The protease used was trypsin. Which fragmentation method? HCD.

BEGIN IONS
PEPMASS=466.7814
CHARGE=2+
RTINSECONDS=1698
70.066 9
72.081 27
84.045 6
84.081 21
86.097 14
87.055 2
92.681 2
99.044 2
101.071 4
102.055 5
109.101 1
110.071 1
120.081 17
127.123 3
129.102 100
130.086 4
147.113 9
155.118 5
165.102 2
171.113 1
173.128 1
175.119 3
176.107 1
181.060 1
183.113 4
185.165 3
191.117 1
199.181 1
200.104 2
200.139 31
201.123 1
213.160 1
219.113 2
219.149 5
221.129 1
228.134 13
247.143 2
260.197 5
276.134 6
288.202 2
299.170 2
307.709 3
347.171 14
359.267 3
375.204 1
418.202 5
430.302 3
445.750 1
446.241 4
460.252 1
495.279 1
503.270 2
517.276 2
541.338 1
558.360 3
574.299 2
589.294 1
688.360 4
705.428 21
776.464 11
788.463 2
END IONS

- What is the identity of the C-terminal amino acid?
  Lysine (K)

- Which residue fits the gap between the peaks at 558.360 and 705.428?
  The observed gap, 147.068, agrees with the residue mass of phenylalanine (F), 147.068.

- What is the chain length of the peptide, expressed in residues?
  It has 8 residues.

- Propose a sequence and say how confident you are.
  [Carbamidomethyl]-VAFQAVIK (prob. 0.85)

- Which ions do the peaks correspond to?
  72.081 (imm V), 84.045 (imm Q-NH3), 84.081 (imm K-NH3), 86.097 (imm L/I), 101.071 (imm Q), 120.081 (imm F), 129.102 (a1), 130.086 (y1-NH3), 147.113 (y1), 171.113 (int. AV), 185.165 (int. VI-CO), 191.117 (int. AF-CO), 200.104 (int. QA), 200.139 (a2), 213.160 (int. VI), 219.113 (int. AF), 228.134 (b2), 260.197 (y2), 276.134 (int. FQ), 299.170 (int. QAV), 347.171 (int. AFQ), 359.267 (y3), 375.204 (b3), 430.302 (y4), 446.241 (int. FQAV), 541.338 (y5-NH3), 558.360 (y5), 574.299 (b5), 705.428 (y6), 776.464 (y7)

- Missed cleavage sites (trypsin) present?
  No missed sites.

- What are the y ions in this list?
  y1, y2, y3, y4, y5, y6 and y7.

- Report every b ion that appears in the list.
  b2, b3 and b5.

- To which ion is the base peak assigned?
  The peak at m/z 129.102 is the ion a1, which here means the first residue (V), charge 1+, minus CO.